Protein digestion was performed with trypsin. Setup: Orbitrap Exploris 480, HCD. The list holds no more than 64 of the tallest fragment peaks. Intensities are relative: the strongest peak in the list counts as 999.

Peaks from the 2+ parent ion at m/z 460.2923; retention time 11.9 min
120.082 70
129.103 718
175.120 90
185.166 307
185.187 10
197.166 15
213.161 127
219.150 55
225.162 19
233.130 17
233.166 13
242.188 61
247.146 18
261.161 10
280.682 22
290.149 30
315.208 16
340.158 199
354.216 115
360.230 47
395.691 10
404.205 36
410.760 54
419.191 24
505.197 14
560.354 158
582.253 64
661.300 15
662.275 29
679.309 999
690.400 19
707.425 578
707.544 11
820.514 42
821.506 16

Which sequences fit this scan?
  VIFVGTKR [99%]

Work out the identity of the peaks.
707.425 (y6), 185.166 (a2), 560.354 (y5), 213.161 (b2), 354.216 (y6++), 175.120 (y1), 120.082 (immonium F), 219.150 (FV-CO internal), 410.760 (y7++), 360.230 (b3), 820.514 (y7), 280.682 (y5++), 690.400 (y6-NH3), 247.146 (FV internal), 233.166 (IF-CO internal), 261.161 (IF internal)

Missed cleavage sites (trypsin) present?
The peptide has 1, after K7.

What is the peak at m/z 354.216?
m/z 354.216 is due to y6++, that is, the last 6 residues (FVGTKR), charge 2+.

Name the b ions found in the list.
b2 and b3.

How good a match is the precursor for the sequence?
The theoretical m/z is 460.2898, which gives an error of +5.4 ppm.